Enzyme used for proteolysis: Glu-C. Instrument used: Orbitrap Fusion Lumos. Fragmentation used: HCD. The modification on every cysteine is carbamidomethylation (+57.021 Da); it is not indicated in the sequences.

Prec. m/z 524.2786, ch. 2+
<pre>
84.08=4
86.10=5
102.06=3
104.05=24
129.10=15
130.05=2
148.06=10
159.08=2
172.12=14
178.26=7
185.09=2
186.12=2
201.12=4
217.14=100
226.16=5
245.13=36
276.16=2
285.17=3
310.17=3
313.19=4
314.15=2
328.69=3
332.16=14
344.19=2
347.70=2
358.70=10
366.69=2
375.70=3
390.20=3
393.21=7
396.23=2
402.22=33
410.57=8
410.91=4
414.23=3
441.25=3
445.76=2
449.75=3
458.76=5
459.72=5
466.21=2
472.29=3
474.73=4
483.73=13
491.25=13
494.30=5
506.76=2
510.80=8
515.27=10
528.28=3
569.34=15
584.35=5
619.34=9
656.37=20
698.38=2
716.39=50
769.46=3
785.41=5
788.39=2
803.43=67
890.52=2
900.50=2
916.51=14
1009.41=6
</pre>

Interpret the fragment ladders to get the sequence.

Precursor: m/z 524.2786; charge: 2+; neutral mass: 1046.543 Da.

y ions in order from the C-terminus, measured from water plus a proton (19.018):
y1 148.06: +129.04 = E
y2 276.16: +128.10 = K
y 390.20: +114.04 = a mass that would fit N, or G + G
y 491.25: +101.05 = T
y 619.34: +128.09 = K
y 716.39: +97.05 = P
y 803.43: +87.04 = S
y 916.51: +113.08 = L/I
What remains between the final y ion and the whole peptide (MH+)? 131.04 = M

Start at 1.007 (a proton) and follow the b series from the N-terminus:
b2 245.13: +244.12 = a gap, perhaps F + P, or L/I + M
b3 332.16: +87.03 = S
b 900.50: +568.34 = a gap, not read here
Final b -> MH+ less water: 129.04 = E

Reading, N- to C-terminus: MLSPKT{114.04}KE (unresolved stretches are given as masses). I and L are not distinguished.

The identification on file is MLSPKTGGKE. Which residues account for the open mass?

114.04: GG, 114.043 by calculation
The peptide's calculated mass is 1046.543 Da.

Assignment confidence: 99%
Matched peaks: 217.14 a2; 803.43 y8; 716.39 y7; 245.13 b2; 402.22 y8^2; 104.05 imm. M; 569.34 internal-PKTGGK; 916.51 y9; 332.16 b3; 491.25 y5; 148.06 y1; 515.27 precursor-18^2; 358.70 y7^2; 619.34 y6; 393.21 y8-18^2; 226.16 internal-PK; 458.76 y9^2; 86.10 imm. L/I; 785.41 y8-18; 201.12 internal-LS; 84.08 imm. K-17; 313.19 internal-SPK; 449.75 y9-18^2; 390.20 y4; 441.25 internal-PKTGG; 414.23 internal-SPKT; 310.17 y6^2; 102.06 imm. E; 314.15 b3-18; 698.38 y7-18; 344.19 internal-KTGG; 276.16 y2; 900.50 b9; 130.05 y1-18; 185.09 internal-SP; 186.12 internal-GK; 159.08 internal-TG